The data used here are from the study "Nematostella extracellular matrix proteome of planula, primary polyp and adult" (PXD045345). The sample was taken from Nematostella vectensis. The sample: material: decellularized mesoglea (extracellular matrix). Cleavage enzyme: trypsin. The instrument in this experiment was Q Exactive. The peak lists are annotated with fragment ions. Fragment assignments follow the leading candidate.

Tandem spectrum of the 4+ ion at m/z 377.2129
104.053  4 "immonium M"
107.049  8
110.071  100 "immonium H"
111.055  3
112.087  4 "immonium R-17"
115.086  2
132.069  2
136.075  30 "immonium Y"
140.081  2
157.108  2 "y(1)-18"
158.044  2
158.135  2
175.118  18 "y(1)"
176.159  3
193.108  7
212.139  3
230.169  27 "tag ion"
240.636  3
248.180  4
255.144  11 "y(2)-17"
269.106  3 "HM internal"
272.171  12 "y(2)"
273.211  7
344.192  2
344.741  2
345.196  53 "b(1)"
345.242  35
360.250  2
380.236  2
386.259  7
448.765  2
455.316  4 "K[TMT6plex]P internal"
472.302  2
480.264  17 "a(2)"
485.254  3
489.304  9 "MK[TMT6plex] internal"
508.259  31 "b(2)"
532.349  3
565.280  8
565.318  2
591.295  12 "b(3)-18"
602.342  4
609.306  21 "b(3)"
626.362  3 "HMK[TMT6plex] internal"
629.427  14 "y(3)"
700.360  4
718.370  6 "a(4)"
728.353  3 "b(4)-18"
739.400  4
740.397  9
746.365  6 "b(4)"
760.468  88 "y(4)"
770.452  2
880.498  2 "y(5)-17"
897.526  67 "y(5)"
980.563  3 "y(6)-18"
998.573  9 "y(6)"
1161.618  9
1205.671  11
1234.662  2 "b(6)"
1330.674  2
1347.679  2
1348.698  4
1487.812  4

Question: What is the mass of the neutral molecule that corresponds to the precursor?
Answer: Take the m/z, subtract 1.00728, multiply what remains by 4, and you get 1504.822 Da.

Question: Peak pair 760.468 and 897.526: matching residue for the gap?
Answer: Observed 137.058, residue mass 137.059, matched to histidine (H).

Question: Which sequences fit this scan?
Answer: [TMT6plex]-DYTHMK[TMT6plex]PR
Conf.: almost certain

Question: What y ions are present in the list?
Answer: y1, y2, y3, y4, y5 and y6.

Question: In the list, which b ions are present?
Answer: b1, b2, b3, b4 and b6.